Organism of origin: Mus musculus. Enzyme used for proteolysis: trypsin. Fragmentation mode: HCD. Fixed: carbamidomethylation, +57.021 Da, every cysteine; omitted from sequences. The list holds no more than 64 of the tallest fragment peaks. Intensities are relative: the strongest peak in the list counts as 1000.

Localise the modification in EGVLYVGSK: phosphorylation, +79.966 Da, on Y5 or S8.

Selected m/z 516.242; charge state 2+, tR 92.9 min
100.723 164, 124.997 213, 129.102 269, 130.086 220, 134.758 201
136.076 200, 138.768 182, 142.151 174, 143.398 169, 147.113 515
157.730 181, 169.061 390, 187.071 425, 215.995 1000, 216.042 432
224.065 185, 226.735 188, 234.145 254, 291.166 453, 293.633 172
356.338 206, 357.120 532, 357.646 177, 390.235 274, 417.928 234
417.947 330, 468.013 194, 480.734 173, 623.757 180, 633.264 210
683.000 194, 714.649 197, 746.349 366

Localization to Y5 is in line with y2 at 234.145, y3 at 291.166 and y4 at 390.235; localization to S8 is not. The answer is Y5, corresponding to EGVLY(+79.97)VGSK.

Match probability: 99%
Fragment ions:
y1 +K: 147.113
y2 +S: 234.145
y3 +G: 291.166
y4 +V: 390.235
y5 +Y(+79.97): 633.264
y6 +L: 746.349
b2 +EG: 187.071
y1-H2O: 129.102
y1-NH3: 130.086
b2-H2O: 169.061
immonium Y: 136.076
immonium Y(ph): 216.042